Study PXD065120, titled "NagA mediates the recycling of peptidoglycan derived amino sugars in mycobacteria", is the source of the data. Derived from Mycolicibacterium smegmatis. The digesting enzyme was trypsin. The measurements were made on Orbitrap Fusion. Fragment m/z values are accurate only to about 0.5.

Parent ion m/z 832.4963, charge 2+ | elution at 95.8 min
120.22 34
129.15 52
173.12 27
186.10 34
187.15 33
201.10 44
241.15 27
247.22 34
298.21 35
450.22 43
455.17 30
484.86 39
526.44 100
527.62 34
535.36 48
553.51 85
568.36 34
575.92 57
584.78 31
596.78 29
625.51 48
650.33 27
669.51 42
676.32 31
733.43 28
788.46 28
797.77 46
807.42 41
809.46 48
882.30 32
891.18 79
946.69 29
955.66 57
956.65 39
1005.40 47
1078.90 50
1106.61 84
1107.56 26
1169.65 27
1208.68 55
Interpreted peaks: y13 at 1208.68, b2 +AG at 129.15, b9 at 809.46, y6-H2O at 568.36, y17-H2O++ or y17-NH3++ at 788.46
Rank 1: AGTIIGPAQVGLLAAVGR
Match confidence: probable
Formula: C74H130N22O21 | Calculated monoisotopic mass: 1662.9781 Da | Matched intensity: 13% | Backbone bonds with an ion: 3 of 17 | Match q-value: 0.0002 | Species: Mycolicibacterium smegmatis